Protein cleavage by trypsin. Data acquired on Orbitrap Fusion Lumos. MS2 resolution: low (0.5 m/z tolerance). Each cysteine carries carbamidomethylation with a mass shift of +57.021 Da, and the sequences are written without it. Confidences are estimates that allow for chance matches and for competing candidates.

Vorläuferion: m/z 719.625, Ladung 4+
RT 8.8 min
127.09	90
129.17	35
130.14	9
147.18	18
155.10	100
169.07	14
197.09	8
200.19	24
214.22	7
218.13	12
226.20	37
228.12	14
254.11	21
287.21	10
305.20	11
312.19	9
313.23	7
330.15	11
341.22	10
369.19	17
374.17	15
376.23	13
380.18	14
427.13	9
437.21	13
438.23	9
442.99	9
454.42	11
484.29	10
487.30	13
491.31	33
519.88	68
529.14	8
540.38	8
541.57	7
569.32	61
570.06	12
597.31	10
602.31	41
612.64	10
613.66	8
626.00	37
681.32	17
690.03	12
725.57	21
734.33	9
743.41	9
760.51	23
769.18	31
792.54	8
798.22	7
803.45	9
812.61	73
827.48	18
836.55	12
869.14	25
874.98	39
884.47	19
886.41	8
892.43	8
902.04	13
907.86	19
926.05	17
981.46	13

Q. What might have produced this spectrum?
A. GPVDDINADKNISSAQIVGPGPKPEASAK
ID confidence: 0.99
Also possible: nothing close

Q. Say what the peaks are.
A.
* 127.09 = a2
* 129.17 = y1-H2O
* 147.18 = y1
* 155.10 = b2
* 200.19 = y2-H2O
* 218.13 = y2
* 226.20 = a3
* 254.11 = b3
* 287.21 = y3-H2O
* 305.20 = y3
* 341.22 = a4
* 369.19 = b4
* 376.23 = y4
* 442.99 = y9^2+
* 484.29 = b5 or y15^3+
* 487.30 = y5-H2O
* 491.31 = y10^2+
* 519.88 = y11^2+
* 569.32 = y12^2+ or a6
* 597.31 = b6
* 602.31 = y6
* 626.00 = y13^2+
* 690.03 = y14^2+
* 725.57 = y15^2+
* 769.18 = y16^2+
* 798.22 = y24^3+
* 812.61 = y17^2+
* 827.48 = y8
* 869.14 = y18^2+
* 874.98 = y26^3+
* 884.47 = y9
* 926.05 = y19^2+
* 981.46 = y10